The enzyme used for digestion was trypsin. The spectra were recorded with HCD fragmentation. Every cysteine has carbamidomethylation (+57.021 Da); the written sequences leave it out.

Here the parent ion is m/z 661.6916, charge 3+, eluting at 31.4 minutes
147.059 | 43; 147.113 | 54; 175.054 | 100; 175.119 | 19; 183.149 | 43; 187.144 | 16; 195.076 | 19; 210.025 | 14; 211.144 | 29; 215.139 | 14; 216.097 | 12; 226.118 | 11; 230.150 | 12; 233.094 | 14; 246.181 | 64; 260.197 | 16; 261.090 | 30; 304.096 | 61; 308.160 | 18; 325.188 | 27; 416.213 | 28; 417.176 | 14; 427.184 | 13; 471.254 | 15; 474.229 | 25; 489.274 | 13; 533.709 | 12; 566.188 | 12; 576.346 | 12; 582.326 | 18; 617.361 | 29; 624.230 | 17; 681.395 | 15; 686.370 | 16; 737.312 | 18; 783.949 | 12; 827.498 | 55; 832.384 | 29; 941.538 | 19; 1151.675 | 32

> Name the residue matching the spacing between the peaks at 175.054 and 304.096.
Gap of 129.042 observed, consistent with residue mass 129.043 for glutamate (E).

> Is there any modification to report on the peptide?
Yes, report carbamylation on the N-terminus.

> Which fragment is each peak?
147.113 is y1 +K, 246.181 is y2 +V, 489.274 is y4 +QD, 617.361 is y5 +K, 827.498 is y7 +PI, 941.538 is y8 +N, 1151.675 is y10 +PL, 576.346 is y10²⁺, 783.949 is y14²⁺, 175.054 is b1 +[+43.0058]-M, 304.096 is b2 +E, 417.176 is b3 +I, 832.384 is b7, 471.254 is y4-H2O, 147.059 is a1, 183.149 is internal-PL-CO, 211.144 is internal-PL, 230.150 is internal-TK, 325.188 is internal-PLN, 416.213 is internal-ATKD, 582.326 is internal-PIKQD, 681.395 is internal-PIKQDV

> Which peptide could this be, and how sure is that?
[+43.0058]-MEIATKDPLNPIKQDVK, secure, 99%